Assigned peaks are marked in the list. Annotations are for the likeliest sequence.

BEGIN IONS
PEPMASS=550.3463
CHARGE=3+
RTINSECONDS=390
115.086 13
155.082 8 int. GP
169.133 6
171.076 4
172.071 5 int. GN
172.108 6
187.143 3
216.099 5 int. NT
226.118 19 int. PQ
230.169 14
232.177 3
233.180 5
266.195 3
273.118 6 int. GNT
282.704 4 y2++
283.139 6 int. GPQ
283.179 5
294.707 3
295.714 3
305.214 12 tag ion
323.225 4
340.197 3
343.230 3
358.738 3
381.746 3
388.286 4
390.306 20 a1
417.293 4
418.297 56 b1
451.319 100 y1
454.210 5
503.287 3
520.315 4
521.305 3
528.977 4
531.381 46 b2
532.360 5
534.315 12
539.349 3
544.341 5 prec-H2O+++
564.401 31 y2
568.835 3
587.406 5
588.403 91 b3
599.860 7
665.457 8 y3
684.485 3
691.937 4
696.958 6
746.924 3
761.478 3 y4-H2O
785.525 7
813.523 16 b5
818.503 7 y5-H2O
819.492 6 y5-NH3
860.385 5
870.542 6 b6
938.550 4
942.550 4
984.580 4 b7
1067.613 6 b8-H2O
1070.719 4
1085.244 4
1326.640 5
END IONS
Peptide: [TMTpro]-ILGPQGNTIK[TMTpro] [almost certain, 99%]
Error: +0.1 ppm | Matched intensity: 71% | Source protein: KH domain-containing, RNA-binding, signal transduction-associated protein 1 (KHDRBS1, Q07666) | Protein positions: 176-185 | Organism: Homo sapiens | Order taken from the database: P4-Q5

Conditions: The sample was obtained from Homo sapiens. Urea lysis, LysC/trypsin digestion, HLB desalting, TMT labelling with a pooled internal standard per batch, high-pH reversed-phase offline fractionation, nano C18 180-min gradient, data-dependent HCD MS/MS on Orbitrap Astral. Recorded for this sample: run type: fraction series; material: spinal cord tissue; extract: high-pH reversed-phase peptide fraction; fraction: 25. The protease used was trypsin. Instrument: Orbitrap Astral (fragmentation by HCD).